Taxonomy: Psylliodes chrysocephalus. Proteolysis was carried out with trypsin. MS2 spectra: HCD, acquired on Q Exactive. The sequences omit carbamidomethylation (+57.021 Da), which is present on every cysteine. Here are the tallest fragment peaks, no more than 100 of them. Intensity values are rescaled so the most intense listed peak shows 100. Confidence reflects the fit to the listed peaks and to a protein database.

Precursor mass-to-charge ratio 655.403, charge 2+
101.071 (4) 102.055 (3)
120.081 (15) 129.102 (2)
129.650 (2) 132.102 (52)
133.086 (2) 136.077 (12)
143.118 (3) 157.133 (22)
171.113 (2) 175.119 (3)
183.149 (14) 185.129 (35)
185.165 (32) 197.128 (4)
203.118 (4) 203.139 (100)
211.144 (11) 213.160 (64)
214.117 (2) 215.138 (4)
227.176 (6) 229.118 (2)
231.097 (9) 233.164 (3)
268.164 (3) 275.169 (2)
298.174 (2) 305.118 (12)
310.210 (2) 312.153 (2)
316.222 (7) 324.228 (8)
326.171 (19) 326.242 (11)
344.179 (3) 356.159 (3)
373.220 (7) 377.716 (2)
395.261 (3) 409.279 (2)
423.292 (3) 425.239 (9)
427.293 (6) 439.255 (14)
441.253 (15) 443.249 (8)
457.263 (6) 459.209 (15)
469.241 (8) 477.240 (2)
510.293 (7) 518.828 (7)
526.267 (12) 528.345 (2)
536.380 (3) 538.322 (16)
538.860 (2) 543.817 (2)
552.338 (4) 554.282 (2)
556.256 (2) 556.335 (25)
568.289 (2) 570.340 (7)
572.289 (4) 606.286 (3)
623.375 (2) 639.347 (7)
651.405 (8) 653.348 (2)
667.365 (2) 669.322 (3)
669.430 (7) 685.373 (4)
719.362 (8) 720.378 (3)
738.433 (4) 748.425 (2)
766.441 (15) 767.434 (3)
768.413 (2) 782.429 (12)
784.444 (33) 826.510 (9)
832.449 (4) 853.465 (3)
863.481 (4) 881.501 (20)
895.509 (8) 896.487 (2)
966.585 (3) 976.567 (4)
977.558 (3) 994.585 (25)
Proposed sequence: VLITEIDPIIAL (0.99)
Formula: C62H108N12O18; Monoisotopic mass: 1308.7905 Da; Matched intensity: 67%; Cleavages seen: 10 of 11; Protein: Adenosylhomocysteinase (PSYICH_LOCUS6316, A0A9P0CPD8); Location: 241-252; Taxon: Psylliodes chrysocephalus; Order not fixed by the main ion series: V1-L2
What each peak is:
102.055  E immonium
132.102  y1+
183.149  int. PI-CO
185.129  y2-H2O+
185.165  a2+
197.128  int. IT-H2O
203.139  y2+
211.144  int. PI
213.160  b2+
215.138  int. IT
227.176  int. LI
229.118  int. ID
231.097  int. TE
316.222  y3+
324.228  int. PII
326.171  int. IDP
326.242  b3+
344.179  int. ITE
409.279  b4-H2O+
427.293  b4+
439.255  int. IDPI
457.263  int. LITE
459.209  int. TEID
538.322  b5-H2O+
556.335  b5+
623.375  y6-H2O+
651.405  b6-H2O+
669.430  b6+
766.441  b7-H2O+
784.444  b7+
863.481  b8-H2O+
881.501  b8+
966.585  a9+
976.567  b9-H2O+
994.585  b9+